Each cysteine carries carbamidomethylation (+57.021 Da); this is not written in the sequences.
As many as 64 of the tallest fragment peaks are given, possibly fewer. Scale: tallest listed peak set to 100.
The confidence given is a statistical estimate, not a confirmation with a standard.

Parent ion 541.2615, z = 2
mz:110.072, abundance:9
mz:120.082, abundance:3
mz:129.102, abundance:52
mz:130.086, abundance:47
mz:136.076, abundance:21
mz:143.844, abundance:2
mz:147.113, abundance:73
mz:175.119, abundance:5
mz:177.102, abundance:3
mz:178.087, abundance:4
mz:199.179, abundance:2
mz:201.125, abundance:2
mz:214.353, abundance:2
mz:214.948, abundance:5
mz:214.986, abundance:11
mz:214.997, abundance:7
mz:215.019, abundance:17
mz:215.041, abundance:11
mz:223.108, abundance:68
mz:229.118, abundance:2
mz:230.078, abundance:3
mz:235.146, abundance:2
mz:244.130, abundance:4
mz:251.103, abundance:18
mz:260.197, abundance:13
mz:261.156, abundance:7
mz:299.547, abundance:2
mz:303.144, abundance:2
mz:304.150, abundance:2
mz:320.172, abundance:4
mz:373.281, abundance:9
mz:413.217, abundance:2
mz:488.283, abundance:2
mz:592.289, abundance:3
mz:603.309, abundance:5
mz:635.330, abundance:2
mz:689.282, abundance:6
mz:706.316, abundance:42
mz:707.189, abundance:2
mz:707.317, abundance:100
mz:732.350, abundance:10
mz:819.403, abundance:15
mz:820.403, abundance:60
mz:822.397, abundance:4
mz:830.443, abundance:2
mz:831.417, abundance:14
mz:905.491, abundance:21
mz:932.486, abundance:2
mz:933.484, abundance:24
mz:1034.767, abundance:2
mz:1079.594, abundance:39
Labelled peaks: y1 = 147.113, y2 = 261.156, y4 = 488.283, y5 = 603.309, y6 = 732.350, y7 = 831.417, b2 = 251.103, y1-H2O = 129.102, y1-NH3 = 130.086, y2-NH3 = 244.130, a2 = 223.108, imm(Y) = 136.076
Match: SYVEDNINK
Estimated probability: 0.99
Modified residues: none; Calculated mass: 1080.5088 Da; Mass error: -0.3 ppm; Intensity explained: 42%; Protein: NADP-dependent oxidoreductase domain-containing protein (LOC100826498, A0A0Q3PQ32); Position in protein: 156-164; Organism: Brachypodium distachyon; Precursor neutral mass: 1080.508 Da

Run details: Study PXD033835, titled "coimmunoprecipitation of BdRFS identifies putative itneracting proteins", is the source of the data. Species of origin: Brachypodium distachyon. The study looks for proteins that interact with the Brachypodium distachyon Regulator of Stress and Flowering protein (BdRFS) in healthy leaf tissue. An N-terminally His-SUMO-tagged BdRFS, truncated by its first 45 residues to make it soluble, was used as bait for co-immunoprecipitation, and the eluted proteins were identified by LC-MS/MS. Experimental condition: material: leaf; health: healthy; extract: co-immunoprecipitation eluate, in-gel trypsin digest. The protease here was trypsin. Data acquired on Q Exactive HF. Multiply charged fragments may be listed at their singly charged m/z, since the data were charge-deconvoluted.